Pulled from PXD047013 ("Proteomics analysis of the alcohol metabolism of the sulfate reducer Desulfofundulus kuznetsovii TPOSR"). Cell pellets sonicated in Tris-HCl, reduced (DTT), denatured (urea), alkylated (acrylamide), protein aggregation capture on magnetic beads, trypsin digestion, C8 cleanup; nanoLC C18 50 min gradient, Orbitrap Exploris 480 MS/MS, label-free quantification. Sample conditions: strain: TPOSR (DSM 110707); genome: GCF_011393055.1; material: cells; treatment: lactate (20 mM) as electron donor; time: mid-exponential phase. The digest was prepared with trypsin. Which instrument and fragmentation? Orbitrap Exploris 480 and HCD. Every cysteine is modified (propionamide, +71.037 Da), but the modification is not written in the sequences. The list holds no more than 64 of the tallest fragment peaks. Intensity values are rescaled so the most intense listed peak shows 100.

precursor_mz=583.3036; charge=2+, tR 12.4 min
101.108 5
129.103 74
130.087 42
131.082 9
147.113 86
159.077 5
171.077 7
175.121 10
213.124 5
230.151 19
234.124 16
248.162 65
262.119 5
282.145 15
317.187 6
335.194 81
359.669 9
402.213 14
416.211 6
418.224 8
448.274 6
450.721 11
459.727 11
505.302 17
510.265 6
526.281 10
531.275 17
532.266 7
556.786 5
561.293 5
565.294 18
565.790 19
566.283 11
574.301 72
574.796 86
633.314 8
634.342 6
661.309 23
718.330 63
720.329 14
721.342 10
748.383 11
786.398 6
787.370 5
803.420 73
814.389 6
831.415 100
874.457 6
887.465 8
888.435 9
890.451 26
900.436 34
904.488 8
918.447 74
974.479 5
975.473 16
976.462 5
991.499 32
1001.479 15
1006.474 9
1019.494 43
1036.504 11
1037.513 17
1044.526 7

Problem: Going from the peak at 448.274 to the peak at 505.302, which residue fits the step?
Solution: Subtraction gives 57.028, which matches the residue mass of glycine (G) (57.021).

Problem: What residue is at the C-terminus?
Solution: Lysine [K].

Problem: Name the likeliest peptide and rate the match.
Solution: NFRNEGISTK
ID confidence: 99%

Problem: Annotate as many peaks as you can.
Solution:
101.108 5 imm. K
129.103 74 y_1-H2O
130.087 42 y_1-NH3
131.082 9 none
147.113 86 y_1
159.077 5 none
171.077 7 none
175.121 10 none
213.124 5 none
230.151 19 y_2-H2O
234.124 16 a_2
248.162 65 y_2
262.119 5 b_2
282.145 15 none
317.187 6 y_3-H2O
335.194 81 y_3
359.669 9 b_6++
402.213 14 none
416.211 6 b_7++
418.224 8 b_3
448.274 6 y_4
450.721 11 b_8-H2O++
459.727 11 b_8++
505.302 17 y_5
510.265 6 none
526.281 10 y_9++
531.275 17 none
532.266 7 b_4
556.786 5 none
561.293 5 none
565.294 18 none
565.790 19 none
566.283 11 none
574.301 72 prec-H2O++
574.796 86 prec-NH3++
633.314 8 a_5
634.342 6 y_6
661.309 23 b_5
718.330 63 b_6
720.329 14 none
721.342 10 none
748.383 11 y_7
786.398 6 none
787.370 5 none
803.420 73 a_7
814.389 6 b_7-NH3
831.415 100 b_7
874.457 6 none
887.465 8 y_8-NH3
888.435 9 none
890.451 26 a_8
900.436 34 b_8-H2O
904.488 8 y_8
918.447 74 b_8
974.479 5 none
975.473 16 none
976.462 5 none
991.499 32 a_9
1001.479 15 b_9-H2O
1006.474 9 none
1019.494 43 b_9
1036.504 11 none
1037.513 17 none
1044.526 7 none

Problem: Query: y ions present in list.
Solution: y1, y2, y3, y4, y5, y6, y7, y8 and y9.